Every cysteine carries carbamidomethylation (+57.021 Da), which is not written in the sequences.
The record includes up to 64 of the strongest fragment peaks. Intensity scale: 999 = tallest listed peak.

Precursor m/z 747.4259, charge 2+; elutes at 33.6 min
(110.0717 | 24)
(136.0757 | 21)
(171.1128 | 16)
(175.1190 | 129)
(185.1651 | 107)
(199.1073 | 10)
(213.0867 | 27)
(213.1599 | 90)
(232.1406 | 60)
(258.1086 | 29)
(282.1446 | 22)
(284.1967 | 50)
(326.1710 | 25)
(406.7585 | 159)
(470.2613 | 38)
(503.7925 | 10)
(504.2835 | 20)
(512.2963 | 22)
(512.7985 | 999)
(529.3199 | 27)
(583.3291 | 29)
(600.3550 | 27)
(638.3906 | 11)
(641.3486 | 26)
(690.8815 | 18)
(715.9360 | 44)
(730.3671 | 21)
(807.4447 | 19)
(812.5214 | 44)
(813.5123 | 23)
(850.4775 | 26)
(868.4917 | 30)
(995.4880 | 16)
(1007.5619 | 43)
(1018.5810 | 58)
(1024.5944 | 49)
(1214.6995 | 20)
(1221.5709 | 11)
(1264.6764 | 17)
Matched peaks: int VA = 171.1128, y1 = 175.1190, a2 = 185.1651, int PT = 199.1073, int DP = 213.0867, b2 = 213.1599, int AAD = 258.1086, b3 = 284.1967, int PDL = 326.1710, y7^2 = 406.7585, b5 = 470.2613, y9-H2O^2 = 503.7925, y9-NH3^2 = 504.2835, y4-NH3 = 512.2963, y9^2 = 512.7985, y4 = 529.3199, y5-NH3 = 583.3291, y5 = 600.3550, y12^2 = 641.3486, y13^2 = 690.8815, y9-NH3 = 1007.5619, y9 = 1024.5944
Shortlist:
1. LVAADPDLVAPTRR (confident)
Calculated mass: 1492.8362 Da
Precursor mass error: +0.7 ppm
Share of listed intensity explained: 81%
Bonds covered: 8 of 13
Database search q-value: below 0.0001
Source protein: Serine/threonine protein phosphatase (FRAAL0280, Q0RTY8)
Organism: Frankia alni
Measured neutral mass: 1492.837 Da

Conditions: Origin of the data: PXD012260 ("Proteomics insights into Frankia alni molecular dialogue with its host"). Taxonomy: Frankia alni ACN14a. Conditions of this sample: strain: ACN14a. The protease used was trypsin. The spectra were recorded on Q Exactive.